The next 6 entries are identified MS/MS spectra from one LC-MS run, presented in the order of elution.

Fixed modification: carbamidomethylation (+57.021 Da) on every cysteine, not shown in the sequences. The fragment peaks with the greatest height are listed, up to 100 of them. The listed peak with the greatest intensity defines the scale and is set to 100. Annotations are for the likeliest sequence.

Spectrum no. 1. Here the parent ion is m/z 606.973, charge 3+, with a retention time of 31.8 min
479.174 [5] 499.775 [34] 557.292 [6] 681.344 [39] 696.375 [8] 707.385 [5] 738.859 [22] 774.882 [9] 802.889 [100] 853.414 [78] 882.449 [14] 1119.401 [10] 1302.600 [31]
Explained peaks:
499.775,y8 2+
557.292,y9 2+ +D
681.344,y11 2+ +FT
738.859,y12 2+ +D
802.889,y14 2+ +GA
853.414,y15 2+ +T
882.449,y7-NH3
Proposed sequence: ITGADFTDVPLRDDQR
Probability: 90%
Molecular formula: C77H123N23O28
Monoisotopic mass: 1817.8908 Da
Termini: one end was not made by the enzyme

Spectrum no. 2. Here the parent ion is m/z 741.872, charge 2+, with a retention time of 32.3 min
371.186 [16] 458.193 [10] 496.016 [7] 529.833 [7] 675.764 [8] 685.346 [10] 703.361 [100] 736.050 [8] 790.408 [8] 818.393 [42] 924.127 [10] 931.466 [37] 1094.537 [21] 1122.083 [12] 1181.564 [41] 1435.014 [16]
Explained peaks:
703.361,y7
818.393,y8 +D
931.466,y9 +L
1094.537,y10 +Y
1181.564,y11 +S
685.346,y7-H2O
371.186,b4-H2O
Proposed sequence: STLSYLDPSTGDVK
Probability: 90%
Molecular formula: C64H103N15O25
Monoisotopic mass: 1481.7250 Da
Source protein: Peroxiredoxin-2E, chloroplastic (PRXIIE, Q949U7)
Organism: Arabidopsis thaliana
Termini: one end was not made by the enzyme

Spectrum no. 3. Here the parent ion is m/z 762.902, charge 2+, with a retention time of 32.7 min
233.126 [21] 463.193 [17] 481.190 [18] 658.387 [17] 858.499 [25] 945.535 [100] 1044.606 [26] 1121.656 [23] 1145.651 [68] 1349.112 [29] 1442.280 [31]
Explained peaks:
658.387,y6
858.499,y8 +SL
945.535,y9 +S
1044.606,y10 +V
1145.651,y11 +T
481.190,b4
Proposed sequence: YSETVSSLNNVLAK
Probability: 90%
Molecular formula: C66H109N17O24
Monoisotopic mass: 1523.7831 Da
Termini: one end was not made by the enzyme

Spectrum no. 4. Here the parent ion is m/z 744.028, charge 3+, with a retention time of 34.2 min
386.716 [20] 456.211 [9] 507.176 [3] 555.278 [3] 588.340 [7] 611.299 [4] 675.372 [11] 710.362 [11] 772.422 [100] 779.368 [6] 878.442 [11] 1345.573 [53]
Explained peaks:
588.340,y6
675.372,y7 +S
772.422,y8 +P
386.716,y8 2+
611.299,b5
710.362,b6 +V
1345.573,b11
456.211,int. PSGVD
507.176,int. FDED
555.278,int. PSGVDV
Proposed sequence: YPHNVVFDEDEIPSGVDVAK
Probability: 90%
Molecular formula: C100H148N24O34
Monoisotopic mass: 2229.0590 Da
Source protein: Plastocyanin major isoform, chloroplastic (DRT112, P42699)
Organism: Arabidopsis thaliana
Termini: one end was not made by the enzyme

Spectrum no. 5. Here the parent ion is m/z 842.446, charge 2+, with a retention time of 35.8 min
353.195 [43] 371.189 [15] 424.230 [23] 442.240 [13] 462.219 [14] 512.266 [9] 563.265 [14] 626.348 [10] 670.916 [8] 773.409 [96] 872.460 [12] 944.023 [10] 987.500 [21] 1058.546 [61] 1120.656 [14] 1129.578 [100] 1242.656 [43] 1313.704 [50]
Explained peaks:
462.219,y4
563.265,y5 +T
773.409,y7 +PL
872.460,y8 +V
987.500,y9 +D
1058.546,y10 +A
1129.578,y11 +A
1242.656,y12 +L
1313.704,y13 +A
371.189,b3 +EQL
626.348,b6 +ALA
Proposed sequence: EQLALAADVPLTAES[+27.9949]K
Probability: 85%
Molecular formula: C73H122N18O27
Monoisotopic mass: 1682.8727 Da
Source protein: Acyl carrier protein 4, chloroplastic (ACP4, Q9SW21)
Organism: Arabidopsis thaliana

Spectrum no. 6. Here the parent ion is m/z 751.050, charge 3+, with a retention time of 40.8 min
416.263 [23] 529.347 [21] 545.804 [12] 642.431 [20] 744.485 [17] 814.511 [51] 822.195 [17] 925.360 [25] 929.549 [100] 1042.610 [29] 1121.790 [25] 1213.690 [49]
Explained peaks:
416.263,y3 +LQR
529.347,y4 +I
642.431,y5 +L
814.511,y7 +AT
929.549,y8 +D
1213.690,y11 +GNL
925.360,b8
Proposed sequence: LM[+15.9949]DEAGYEIGNLDATLILQR
Probability: 90%
Molecular formula: C97H159N25O34S
Monoisotopic mass: 2250.1202 Da

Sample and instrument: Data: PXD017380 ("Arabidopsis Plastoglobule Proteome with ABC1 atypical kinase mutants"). The sample was sourced from Arabidopsis thaliana. The study asks how loss of ABC1 atypical kinases changes the protein composition of chloroplast plastoglobules and thylakoids in Arabidopsis. Wild type and null mutants abc1k1, abc1k3 and abc1k6 were grown on soil, and plastoglobule and thylakoid proteins were separated on two gels (biological replicates). Each lane was cut into gel slices and analysed by label-free LC-MS/MS. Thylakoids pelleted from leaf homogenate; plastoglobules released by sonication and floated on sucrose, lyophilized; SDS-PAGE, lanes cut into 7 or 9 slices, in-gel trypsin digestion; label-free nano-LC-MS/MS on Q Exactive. The sample: strain: Col-0; time: 2.5 weeks growth; medium: soil, 16 hour photoperiod. Enzyme used for proteolysis: trypsin. These spectra were measured on Q Exactive.